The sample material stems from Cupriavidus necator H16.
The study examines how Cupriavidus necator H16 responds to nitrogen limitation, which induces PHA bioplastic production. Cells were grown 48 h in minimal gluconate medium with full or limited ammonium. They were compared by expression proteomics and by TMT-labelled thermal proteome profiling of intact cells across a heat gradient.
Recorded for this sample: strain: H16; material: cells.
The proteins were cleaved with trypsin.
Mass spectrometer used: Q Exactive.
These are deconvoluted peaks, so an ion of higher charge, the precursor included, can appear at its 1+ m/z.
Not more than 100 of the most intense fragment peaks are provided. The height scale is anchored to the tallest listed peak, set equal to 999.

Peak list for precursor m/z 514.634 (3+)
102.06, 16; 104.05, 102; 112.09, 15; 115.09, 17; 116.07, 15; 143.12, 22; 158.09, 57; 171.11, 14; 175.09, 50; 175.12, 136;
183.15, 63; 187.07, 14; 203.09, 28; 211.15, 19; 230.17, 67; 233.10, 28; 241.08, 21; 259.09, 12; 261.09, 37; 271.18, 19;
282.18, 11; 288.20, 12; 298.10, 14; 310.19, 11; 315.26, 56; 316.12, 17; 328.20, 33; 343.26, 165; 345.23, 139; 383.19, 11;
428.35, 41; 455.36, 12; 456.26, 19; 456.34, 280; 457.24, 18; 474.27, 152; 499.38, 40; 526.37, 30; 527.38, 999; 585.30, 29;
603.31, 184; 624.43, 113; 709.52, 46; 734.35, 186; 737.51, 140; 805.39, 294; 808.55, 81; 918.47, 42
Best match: [+229.1629]-LIAPIAMEEGLR
How sure: 0.99
PTMs: a TMT 6/10/11-plex tag on the N-terminus | Elemental formula: C66[13C]4H121N16[15N]O19S | Calculated monoisotopic mass: 1540.8850 Da | Share of listed intensity explained: 98% | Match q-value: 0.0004 | Protein match: Elongation factor Tu (tuf1, Q0K5Z9) | Protein's organism: Cupriavidus necator
Assignments:
| m/z | ion |
|---|---|
| 527.38 | b3 |
| 805.39 | y7 |
| 456.34 | b2 |
| 734.35 | y6 |
| 603.31 | y5 |
| 343.26 | b1 |
| 474.27 | y4 |
| 737.51 | b5 |
| 345.23 | y3 |
| 175.12 | y1 |
| 624.43 | b4 |
| 104.05 | imm. M |
| 808.55 | b6 |
| 230.17 | whole tag |
| 183.15 | internal PI-CO |
| 158.09 | y1-NH3 |
| 315.26 | a1 |
| 175.09 | internal AM-CO |
| 709.52 | a5 |
| 918.47 | y8 |
| 428.35 | a2 |
| 499.38 | a3 |
| 261.09 | internal ME |
| 328.20 | y3-NH3 |
| 585.30 | y5-H2O |
| 233.10 | internal ME-CO |
| 203.09 | internal AM |
| 143.12 | internal GL-CO |
| 241.08 | internal EE-H2O |
| 211.15 | internal PI |
| 271.18 | y2-NH3 |
| 456.26 | y4-H2O |
| 457.24 | y4-NH3 |
| 316.12 | internal EEG |
| 102.06 | imm. E |
| 112.09 | imm. R-NH3 |
| 187.07 | internal EG |
| 298.10 | internal EEG-H2O |
| 171.11 | internal GL |
| 259.09 | internal EE |
| 288.20 | y2 |
| 282.18 | internal IAP |